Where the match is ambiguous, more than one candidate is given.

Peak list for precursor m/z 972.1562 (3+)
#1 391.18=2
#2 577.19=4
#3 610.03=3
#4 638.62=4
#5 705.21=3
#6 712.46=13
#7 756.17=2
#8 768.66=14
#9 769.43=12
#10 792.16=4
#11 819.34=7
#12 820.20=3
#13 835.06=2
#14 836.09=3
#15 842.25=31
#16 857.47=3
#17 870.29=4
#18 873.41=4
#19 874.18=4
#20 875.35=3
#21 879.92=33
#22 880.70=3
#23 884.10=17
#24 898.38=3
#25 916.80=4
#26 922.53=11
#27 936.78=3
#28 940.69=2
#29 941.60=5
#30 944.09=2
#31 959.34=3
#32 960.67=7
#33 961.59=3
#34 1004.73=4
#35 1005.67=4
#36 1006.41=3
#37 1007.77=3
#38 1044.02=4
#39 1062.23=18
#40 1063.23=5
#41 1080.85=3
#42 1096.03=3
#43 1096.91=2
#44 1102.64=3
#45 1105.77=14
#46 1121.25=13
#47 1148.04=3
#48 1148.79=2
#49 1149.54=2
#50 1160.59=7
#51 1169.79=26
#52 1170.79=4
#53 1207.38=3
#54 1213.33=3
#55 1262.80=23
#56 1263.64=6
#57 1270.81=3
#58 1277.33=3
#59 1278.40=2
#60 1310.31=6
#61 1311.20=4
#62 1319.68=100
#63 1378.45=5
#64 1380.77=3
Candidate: [+229.1629]-K[+229.1629]IDSDSDGFLTENELSQWIQM
Assignment confidence: confident, 99%
Formula: C122[13C]8H202N28[15N]2O43S
Monoisotopic mass: 2913.4472 Da
Matched intensity: 27%
Cleavages seen: 7 of 20
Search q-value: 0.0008
Protein: Reticulocalbin-2 (Rcn2, Q8BP92)
Residues: 75-95
Species: Mus musculus
Peptide ends: one end was not made by the enzyme
Residues whose order the peaks leave open: K1-F9, T11-E12, N13-L15, I19-M21
Fragment ions: y3 at 391.18, y4 at 577.19, y5 at 705.21, b9^2 at 712.46, b10^2 at 768.66, b12^2 at 884.10, b15^2 at 1062.23, b16^2 at 1105.77, b17^2 at 1169.79, b18^2 at 1262.80

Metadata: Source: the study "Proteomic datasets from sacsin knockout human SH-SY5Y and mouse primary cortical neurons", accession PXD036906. The origin of the sample is Mus musculus. Digestion was done with trypsin. Fragment ions were generated by CID. The fragment scans are low resolution (about ±0.5 m/z).